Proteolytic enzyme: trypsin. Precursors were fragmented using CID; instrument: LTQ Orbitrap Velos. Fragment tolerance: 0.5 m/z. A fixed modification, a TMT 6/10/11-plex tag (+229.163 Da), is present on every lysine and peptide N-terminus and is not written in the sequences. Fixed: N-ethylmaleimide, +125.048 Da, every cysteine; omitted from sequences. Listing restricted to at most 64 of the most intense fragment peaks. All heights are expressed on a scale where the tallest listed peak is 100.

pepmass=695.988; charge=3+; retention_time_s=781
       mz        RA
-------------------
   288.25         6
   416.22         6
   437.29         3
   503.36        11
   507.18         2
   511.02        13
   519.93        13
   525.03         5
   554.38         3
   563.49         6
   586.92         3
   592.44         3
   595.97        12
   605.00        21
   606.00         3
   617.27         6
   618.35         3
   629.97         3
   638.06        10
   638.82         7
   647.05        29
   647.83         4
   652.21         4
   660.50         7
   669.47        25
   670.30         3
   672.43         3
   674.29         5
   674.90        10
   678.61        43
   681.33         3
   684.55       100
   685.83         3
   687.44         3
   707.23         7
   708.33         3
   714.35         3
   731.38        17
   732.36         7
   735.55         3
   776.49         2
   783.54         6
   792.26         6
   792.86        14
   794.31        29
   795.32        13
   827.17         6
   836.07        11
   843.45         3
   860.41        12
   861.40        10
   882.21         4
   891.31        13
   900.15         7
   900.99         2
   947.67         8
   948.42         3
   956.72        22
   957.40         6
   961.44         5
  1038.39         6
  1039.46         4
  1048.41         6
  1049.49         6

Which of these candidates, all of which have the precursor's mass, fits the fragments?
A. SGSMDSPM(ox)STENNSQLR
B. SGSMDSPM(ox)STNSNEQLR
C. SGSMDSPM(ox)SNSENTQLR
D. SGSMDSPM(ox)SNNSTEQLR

A

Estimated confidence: 99%
Marked peaks: y2+ = 288.25; y3+ = 416.22; y4+ = 503.36; b8++ = 519.93; b10-H2O++ = 605.00; y5+ = 617.27; y5+ 13C = 618.35; y11++ = 647.05; b11-H2O++ = 669.47; b11++ = 678.61; b5+ = 707.23; b5+ 13C = 708.33; y6-NH3+ = 714.35; y6+ = 731.38; y6+ 13C = 732.36; b13++ = 792.26; b6+ = 794.31; b6+ 13C = 795.32; b14++ = 836.07; y7+ = 860.41; b7+ = 891.31; b16-H2O++ = 947.67; b16++ = 956.72; y8+ = 961.44; b8+ = 1038.39; b8+ 13C = 1039.46; y9+ = 1048.41